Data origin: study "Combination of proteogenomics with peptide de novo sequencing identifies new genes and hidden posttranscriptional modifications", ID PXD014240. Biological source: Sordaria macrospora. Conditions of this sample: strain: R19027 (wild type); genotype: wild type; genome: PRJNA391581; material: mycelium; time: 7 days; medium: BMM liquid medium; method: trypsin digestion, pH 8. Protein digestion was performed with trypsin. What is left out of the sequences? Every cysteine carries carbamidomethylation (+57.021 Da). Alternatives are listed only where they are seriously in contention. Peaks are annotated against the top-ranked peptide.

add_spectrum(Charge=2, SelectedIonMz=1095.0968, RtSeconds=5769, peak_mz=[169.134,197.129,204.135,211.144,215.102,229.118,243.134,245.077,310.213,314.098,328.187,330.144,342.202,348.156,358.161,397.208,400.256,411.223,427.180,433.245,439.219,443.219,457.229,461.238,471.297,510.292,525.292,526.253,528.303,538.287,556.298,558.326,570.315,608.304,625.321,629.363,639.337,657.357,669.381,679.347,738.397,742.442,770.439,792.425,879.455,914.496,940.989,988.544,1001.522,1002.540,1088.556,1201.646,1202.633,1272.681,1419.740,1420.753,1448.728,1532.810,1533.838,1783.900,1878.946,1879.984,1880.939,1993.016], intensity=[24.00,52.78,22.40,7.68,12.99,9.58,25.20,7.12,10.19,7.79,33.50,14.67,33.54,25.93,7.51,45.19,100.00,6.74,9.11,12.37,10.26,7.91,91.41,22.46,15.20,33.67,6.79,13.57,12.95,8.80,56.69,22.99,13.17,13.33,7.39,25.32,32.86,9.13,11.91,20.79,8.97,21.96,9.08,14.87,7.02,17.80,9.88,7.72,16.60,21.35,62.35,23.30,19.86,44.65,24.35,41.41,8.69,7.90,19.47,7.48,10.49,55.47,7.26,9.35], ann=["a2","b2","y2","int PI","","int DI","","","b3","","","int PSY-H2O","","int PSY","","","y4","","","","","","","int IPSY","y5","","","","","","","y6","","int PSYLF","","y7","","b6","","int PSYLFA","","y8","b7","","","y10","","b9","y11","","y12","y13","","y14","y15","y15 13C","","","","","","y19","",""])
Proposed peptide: VPIPSYLFALSSGDIASAPVGK (prob. 0.99)
Calculated monoisotopic mass: 2188.1780 Da
Intensity explained: 52%
Bond coverage: 15 of 21
Protein match: Leukotriene A(4) hydrolase (SMACR_06601, A0A8S9A0U2)
Position in protein: 250-271
Observed mass: 2188.179 Da
Order not fixed by the main ion series: V1-P2, P4-Y6, G13-D14, P19-V20, G21-K22